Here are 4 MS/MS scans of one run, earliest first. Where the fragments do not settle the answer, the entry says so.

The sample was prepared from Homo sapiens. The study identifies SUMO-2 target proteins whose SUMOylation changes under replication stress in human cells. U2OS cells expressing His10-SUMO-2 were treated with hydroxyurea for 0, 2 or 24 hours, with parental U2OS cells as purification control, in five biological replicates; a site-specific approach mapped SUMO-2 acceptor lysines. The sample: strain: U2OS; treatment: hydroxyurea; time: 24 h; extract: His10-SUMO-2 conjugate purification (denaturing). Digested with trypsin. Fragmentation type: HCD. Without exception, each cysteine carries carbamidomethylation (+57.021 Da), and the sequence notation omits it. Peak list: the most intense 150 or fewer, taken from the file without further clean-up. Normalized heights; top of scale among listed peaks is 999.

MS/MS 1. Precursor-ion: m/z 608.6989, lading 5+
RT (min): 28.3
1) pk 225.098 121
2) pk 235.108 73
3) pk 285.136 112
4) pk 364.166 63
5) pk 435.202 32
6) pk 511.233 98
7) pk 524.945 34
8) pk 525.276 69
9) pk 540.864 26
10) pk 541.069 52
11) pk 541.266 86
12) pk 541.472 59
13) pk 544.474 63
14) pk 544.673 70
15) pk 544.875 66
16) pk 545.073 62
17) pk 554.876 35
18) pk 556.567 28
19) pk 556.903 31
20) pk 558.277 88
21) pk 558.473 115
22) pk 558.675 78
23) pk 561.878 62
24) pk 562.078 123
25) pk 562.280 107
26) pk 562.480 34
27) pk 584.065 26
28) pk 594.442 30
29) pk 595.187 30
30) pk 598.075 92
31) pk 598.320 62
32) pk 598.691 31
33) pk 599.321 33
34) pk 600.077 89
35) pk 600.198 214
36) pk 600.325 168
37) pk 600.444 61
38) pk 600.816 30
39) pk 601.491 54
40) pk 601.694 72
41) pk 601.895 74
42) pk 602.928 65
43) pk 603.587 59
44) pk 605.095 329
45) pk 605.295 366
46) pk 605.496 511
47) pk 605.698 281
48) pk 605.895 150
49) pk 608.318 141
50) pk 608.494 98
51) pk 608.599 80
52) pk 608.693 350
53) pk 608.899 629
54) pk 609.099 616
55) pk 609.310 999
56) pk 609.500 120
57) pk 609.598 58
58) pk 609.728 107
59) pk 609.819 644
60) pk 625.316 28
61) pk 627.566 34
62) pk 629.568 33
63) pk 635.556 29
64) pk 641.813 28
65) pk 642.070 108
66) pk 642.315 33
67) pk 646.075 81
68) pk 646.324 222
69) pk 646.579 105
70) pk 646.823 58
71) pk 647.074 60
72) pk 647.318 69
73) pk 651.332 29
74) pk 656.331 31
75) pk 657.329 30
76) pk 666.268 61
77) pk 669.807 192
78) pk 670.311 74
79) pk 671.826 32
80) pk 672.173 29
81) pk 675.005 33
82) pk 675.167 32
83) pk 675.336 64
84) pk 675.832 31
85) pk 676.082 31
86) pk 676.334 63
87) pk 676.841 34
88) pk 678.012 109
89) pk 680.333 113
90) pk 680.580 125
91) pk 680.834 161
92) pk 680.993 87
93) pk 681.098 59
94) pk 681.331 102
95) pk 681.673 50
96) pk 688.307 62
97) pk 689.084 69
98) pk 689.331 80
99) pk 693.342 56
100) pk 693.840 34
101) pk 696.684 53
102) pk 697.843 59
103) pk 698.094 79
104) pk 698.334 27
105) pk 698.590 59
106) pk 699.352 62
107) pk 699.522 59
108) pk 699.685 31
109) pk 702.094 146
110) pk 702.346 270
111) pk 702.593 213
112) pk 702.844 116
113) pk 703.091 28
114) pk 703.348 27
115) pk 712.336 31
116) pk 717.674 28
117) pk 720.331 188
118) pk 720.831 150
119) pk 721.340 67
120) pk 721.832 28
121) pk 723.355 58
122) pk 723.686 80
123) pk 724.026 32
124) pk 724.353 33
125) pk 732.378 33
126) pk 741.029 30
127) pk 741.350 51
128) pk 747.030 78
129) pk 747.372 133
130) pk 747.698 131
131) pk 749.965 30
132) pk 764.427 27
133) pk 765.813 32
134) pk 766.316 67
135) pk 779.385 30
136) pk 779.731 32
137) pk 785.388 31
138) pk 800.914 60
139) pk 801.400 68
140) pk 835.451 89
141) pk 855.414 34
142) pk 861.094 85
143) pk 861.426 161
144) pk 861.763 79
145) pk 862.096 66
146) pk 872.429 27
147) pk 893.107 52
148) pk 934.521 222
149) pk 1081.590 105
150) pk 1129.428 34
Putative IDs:
* SFSHGATLAQHRGIHTGARPYQCAACGK (confidence 0.90)
Protein: Zinc finger protein 358 (ZNF358, Q9NW07) | Measured neutral mass: 3038.458 Da
Peak assignments: 605.496: p-NH3^5+ M+1, 605.295: p-NH3^5+, 605.095: p-H2O^5+, 605.698: p-NH3^5+ M+2, 669.807: y12^2+, 720.331: y13^2+, 861.426: y24^3+ M+1, 605.895: p-NH3^5+ M+3, 720.831: y13^2+ M+1, 562.078: y26^5+ M+1, 562.280: y26^5+ M+2, 861.094: y24^3+, 723.686: y19^3+ M+1, 861.763: y24^3+ M+2, 747.030: y20^3+, 670.311: y12^2+ M+1, 235.108: b2, 544.673: y25^5+ M+1, 544.875: y25^5+ M+2, 862.096: y24^3+ M+3, 544.474: y25^5+, 364.166: y3, 688.307: b7, 561.878: y26^5+, 545.073: y25^5+ M+3, 666.268: y6, 800.914: b15^2+, 723.355: y19^3+, 562.480: y26^5+ M+3, 732.378: b14^2+, 435.202: y4, 724.026: y19^3+ M+2, 872.429: b9

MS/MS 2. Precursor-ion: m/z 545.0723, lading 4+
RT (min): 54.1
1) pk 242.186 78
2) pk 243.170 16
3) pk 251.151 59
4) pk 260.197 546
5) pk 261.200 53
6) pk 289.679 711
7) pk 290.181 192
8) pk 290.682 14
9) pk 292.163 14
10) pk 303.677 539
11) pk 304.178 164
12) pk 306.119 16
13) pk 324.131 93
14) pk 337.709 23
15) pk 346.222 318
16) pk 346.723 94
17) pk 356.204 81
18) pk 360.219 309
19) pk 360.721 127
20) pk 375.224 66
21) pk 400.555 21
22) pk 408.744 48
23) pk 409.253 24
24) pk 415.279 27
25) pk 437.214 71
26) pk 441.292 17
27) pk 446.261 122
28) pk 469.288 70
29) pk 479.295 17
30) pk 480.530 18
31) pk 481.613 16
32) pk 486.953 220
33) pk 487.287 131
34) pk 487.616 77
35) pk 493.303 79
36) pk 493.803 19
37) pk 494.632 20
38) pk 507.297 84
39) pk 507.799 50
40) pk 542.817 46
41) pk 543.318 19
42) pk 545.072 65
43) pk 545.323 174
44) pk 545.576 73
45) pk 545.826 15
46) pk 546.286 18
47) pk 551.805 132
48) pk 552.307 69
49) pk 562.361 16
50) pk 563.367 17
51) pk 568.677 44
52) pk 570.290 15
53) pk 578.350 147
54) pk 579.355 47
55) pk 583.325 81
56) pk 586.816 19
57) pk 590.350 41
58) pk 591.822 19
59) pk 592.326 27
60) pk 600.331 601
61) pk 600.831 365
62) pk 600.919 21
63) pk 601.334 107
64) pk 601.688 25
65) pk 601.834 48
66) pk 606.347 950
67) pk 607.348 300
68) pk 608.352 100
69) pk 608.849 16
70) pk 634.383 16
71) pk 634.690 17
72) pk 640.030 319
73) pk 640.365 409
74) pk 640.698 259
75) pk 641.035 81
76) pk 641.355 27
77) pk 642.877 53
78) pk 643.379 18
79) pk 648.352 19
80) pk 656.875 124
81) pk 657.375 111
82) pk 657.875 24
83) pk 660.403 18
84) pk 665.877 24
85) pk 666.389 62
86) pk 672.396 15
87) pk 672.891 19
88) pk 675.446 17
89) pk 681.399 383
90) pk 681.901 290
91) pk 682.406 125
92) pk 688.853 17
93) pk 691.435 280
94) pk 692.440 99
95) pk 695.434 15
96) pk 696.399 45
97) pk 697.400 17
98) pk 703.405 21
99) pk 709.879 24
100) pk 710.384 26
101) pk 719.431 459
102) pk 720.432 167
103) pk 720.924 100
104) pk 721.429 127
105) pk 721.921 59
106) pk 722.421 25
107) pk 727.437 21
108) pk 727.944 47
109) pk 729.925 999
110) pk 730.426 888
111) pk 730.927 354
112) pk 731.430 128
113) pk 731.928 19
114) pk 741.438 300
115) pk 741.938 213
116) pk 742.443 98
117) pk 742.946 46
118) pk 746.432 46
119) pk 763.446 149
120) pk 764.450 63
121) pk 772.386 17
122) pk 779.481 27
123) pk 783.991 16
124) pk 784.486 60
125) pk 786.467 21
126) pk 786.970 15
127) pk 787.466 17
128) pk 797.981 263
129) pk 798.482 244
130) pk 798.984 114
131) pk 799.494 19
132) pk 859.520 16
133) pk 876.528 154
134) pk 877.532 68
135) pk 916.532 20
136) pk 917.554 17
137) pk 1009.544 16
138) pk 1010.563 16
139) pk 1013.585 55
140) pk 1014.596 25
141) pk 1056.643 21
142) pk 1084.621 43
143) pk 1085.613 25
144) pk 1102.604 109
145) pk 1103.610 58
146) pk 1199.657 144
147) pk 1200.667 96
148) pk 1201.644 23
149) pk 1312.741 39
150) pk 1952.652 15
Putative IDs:
* AQRLHLPPVRLAELHADLK (confidence 0.99)
Protein: Alpha-2-macroglobulin receptor-associated protein (LRPAP1, P30533) | Measured neutral mass: 2176.260 Da
Peak assignments: 729.925: y13^2+, 606.347: b5, 730.426: y13^2+ M+1, 260.197: y2, 303.677: b5^2+, 719.431: b6, 640.365: b17^3+ M+1, 681.399: y12^2+, 730.927: y13^2+ M+2, 640.030: b17^3+, 360.219: b6^2+, 741.438: b13^2+, 607.348: b5 M+1, 681.901: y12^2+ M+1, 691.435: a6, 797.981: b14^2+, 640.698: b17^3+ M+2, 798.482: b14^2+ M+1, 486.953: y13^3+, 741.938: b13^2+ M+1, 720.432: b6 M+1, 304.178: b5^2+ M+1, 578.350: a5, 487.287: y13^3+ M+1, 731.430: y13^2+ M+3, 360.721: b6^2+ M+1, 721.429: y13-H2O^2+ M+1, 682.406: y12^2+ M+2, 446.261: y4, 798.984: b14^2+ M+2, 608.352: b5 M+2, 720.924: y13-H2O^2+, 692.440: a6 M+1, 742.443: b13^2+ M+2, 324.131: internal-HAD, 641.035: b17^3+ M+3, 583.325: y5, 356.204: b3, 242.186: y2-H2O, 437.214: internal-LHAD, 469.288: b4, 375.224: y3, 545.072: p^4+, 666.389: internal-PVRLAE, 251.151: internal-LH, 261.200: y2 M+1, 408.744: b7^2+, 579.355: a5 M+1, 742.946: b13^2+ M+3, 696.399: y6, 601.688: b16^3+, 786.467: y14^2+, 494.632: b13^3+, 672.891: y12-NH3^2+, 441.292: a4, 563.367: internal-PPVRL, 787.466: y14^2+ M+2, 697.400: y6 M+1, 243.170: y2-NH3, 786.970: y14^2+ M+1, 672.396: y12-H2O^2+, 292.163: y5^2+

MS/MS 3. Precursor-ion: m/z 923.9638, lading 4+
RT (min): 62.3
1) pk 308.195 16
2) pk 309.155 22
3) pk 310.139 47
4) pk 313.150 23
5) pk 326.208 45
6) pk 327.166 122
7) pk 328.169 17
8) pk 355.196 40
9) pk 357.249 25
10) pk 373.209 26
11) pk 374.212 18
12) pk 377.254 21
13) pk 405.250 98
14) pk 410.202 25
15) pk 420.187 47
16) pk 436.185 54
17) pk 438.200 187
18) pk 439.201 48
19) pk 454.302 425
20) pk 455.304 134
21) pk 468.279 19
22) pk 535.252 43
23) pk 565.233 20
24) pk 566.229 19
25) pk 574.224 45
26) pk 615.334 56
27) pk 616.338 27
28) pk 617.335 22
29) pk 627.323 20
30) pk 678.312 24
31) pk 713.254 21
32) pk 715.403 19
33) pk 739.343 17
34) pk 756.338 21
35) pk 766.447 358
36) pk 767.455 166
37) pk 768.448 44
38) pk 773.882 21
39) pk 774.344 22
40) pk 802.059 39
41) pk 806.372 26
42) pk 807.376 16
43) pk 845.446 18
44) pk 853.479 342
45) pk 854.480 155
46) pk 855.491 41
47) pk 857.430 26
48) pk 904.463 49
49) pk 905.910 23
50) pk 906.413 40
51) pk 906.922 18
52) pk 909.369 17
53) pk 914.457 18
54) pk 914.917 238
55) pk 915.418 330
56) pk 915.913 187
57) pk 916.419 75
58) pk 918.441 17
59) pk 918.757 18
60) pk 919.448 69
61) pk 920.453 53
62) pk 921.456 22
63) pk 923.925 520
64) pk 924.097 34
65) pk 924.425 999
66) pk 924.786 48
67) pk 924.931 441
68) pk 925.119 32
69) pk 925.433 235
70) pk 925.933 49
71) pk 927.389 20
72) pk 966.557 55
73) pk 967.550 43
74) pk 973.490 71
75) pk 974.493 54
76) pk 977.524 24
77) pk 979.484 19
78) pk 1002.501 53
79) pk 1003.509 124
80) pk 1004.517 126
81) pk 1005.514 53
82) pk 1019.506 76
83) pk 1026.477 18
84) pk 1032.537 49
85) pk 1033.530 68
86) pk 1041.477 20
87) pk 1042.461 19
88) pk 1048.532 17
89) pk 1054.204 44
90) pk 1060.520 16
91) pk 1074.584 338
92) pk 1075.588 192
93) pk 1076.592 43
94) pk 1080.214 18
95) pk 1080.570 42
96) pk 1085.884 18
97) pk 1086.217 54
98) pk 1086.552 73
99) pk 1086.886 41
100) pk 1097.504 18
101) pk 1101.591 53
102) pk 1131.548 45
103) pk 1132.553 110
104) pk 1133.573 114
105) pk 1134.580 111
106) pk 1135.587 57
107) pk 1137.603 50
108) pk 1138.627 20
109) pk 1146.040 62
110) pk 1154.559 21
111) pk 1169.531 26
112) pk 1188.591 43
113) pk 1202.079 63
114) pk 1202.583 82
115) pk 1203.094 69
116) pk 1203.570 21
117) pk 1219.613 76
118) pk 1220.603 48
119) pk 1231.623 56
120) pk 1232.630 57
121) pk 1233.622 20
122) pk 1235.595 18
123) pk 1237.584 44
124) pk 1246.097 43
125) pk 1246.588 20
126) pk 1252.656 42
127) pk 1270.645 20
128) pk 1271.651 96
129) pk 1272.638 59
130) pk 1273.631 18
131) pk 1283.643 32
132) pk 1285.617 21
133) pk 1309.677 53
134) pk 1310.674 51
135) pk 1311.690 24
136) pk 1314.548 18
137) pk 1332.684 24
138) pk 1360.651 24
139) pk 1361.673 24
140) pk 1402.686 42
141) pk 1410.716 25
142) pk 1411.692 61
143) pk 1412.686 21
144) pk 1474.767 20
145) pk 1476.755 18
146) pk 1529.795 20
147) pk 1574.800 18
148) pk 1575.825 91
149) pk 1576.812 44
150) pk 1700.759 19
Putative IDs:
* (-17.03)-QPTQPPPLPAAEAEKPESSVSSATGDGNLSPSQPPLK (confidence 0.90)
Protein: Zinc finger E-box-binding homeobox 1 (ZEB1, P37275) | Measured neutral mass: 3691.826 Da
Peak assignments: 454.302: y4, 766.447: y7, 853.479: y8, 438.200: b4, 767.455: y7 M+1, 854.480: y8 M+1, 455.304: y4 M+1, 327.166: internal-PTQ, 1133.573: y23-NH3^2+, 405.250: internal-PPPL, 1019.506: b20^2+, 1086.552: y33^3+ M+2, 1411.692: b29-H2O^2+, 1231.623: p^3+, 966.557: y9, 1086.217: y33^3+ M+1, 1309.677: y13, 1310.674: y13 M+1, 439.201: b4 M+1, 420.187: b4-H2O, 310.139: b3, 535.252: b5, 1252.656: y12, 855.491: y8 M+2, 1086.886: y33^3+ M+3, 355.196: internal-EKP, 357.249: y3, 410.202: a4, 313.150: internal-PSQ, 309.155: internal-PTQ-H2O, 1085.884: y33^3+, 328.169: internal-PTQ M+1, 308.195: internal-PPL

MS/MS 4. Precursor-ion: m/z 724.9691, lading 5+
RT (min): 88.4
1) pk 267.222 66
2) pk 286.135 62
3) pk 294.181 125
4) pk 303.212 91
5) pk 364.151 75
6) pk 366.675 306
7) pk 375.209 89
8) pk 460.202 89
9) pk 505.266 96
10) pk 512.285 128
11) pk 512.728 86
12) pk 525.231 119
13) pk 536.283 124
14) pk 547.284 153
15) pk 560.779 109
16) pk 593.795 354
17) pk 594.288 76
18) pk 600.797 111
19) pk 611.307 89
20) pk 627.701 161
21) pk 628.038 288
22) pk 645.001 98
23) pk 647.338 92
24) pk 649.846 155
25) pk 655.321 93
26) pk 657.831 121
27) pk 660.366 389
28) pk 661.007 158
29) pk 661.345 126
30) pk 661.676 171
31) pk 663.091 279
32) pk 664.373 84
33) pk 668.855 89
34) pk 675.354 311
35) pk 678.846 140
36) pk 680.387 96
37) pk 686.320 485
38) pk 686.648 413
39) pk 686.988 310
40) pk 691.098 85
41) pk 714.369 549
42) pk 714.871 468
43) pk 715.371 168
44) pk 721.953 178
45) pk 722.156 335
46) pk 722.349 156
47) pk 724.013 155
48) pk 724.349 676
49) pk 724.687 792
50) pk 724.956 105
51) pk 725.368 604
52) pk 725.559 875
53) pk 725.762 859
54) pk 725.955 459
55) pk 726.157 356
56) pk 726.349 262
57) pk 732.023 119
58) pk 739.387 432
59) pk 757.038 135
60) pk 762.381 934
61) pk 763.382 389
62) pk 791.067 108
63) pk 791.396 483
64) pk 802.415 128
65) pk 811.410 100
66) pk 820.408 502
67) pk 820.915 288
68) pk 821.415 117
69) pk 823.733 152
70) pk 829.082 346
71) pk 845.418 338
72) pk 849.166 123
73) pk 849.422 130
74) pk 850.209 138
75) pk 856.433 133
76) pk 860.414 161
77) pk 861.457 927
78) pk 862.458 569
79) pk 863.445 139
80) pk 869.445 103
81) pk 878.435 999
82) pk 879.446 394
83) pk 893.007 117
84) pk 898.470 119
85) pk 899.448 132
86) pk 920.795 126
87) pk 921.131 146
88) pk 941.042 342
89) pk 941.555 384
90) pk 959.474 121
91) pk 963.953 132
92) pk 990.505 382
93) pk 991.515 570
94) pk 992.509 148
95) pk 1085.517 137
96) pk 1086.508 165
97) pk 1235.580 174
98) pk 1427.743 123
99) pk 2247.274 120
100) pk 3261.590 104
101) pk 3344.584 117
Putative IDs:
* NIHCLIRFMLEPDPEHRPDIFQVSYFAFK at M+1 (confidence 0.75)
* NIHCLIRFMLEPDPEHRPDIFQ(+0.98)VSYFAFK (confidence 0.15)
The extra dalton could be deamidation or an isotope peak.
Protein: BMP-2-inducible protein kinase (BMP2K, Q9NSY1) | Measured neutral mass: 3619.809 Da (M+1 peak)
Peak assignments, assuming the first: 762.381: y6, 861.457: y7, 862.458: y7 M+1, 714.369: b11^2+, 820.408: b13^2+, 791.396: b19^3+ M+1, 714.871: b11^2+ M+1, 763.382: y6 M+1, 675.354: y5, 820.915: b13^2+ M+1, 661.676: y16^3+ M+2, 715.371: b11^2+ M+2, 860.414: b14-NH3^2+, 661.007: y16^3+, 649.846: b10^2+, 547.284: b13^3+, 512.285: y4, 661.345: y16^3+ M+1, 294.181: y2, 1427.743: b11, 525.231: b4, 821.415: b13^2+ M+2, 791.067: b19^3+, 869.445: y14-NH3^2+, 811.410: b13-H2O^2+